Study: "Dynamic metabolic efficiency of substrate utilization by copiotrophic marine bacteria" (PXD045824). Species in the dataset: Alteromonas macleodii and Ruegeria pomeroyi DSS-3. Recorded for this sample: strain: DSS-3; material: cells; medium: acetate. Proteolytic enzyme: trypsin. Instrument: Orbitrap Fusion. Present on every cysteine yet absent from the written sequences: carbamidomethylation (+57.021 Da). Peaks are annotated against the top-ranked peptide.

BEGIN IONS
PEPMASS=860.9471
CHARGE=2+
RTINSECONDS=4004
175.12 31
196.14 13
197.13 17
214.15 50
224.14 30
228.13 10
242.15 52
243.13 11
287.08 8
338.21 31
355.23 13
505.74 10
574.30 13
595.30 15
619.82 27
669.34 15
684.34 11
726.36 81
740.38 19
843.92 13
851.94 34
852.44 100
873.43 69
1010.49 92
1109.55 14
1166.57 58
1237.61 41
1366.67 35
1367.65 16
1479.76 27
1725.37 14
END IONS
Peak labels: 175.12: y1; 214.15: a2; 224.14: b2-H2O; 228.13: int. AGV; 242.15: b2; 243.13: int. LE; 338.21: b3-NH3; 355.23: b3; 595.30: b11++; 669.34: y5; 726.36: y6; 740.38: y13++; 851.94: parent-H2O++; 852.44: parent-NH3++; 873.43: y7; 1010.49: y8; 1109.55: y9; 1166.57: y10; 1237.61: y11; 1366.67: y12; 1479.76: y13
Interpretation: QLLEAGVHFGHQTQR (confident)
Elemental formula: C75H117N25O22 | Monoisotopic mass: 1719.8805 Da | Cleavages seen: 11 of 14 | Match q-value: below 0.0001